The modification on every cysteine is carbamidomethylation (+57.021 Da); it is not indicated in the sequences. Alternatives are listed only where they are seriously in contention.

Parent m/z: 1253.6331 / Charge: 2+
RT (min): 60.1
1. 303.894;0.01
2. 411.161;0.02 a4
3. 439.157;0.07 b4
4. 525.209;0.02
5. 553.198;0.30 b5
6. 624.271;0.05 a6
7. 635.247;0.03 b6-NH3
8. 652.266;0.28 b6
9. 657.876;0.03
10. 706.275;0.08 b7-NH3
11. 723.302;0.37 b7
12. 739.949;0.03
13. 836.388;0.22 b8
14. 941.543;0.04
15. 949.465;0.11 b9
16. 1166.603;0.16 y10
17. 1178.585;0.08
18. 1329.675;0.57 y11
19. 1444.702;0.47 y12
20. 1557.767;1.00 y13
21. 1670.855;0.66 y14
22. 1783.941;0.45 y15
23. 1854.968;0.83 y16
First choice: (+42.01)-SGDHNVALILDYGSQYTQLITR
Match confidence: strong, 90%
Mods: acetylation on the N-terminus
Chemical formula: C110H172N30O37
Monoisotopic mass: 2505.2500 Da
Error: +0.7 ppm
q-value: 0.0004
Measured neutral mass: 2505.252 Da

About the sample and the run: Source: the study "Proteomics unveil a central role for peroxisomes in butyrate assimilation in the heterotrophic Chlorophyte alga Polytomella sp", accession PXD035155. The sample under study is from Polytomella sp. SAG 198.80. The digest was prepared with trypsin. For these measurements the instrument was Q Exactive HF.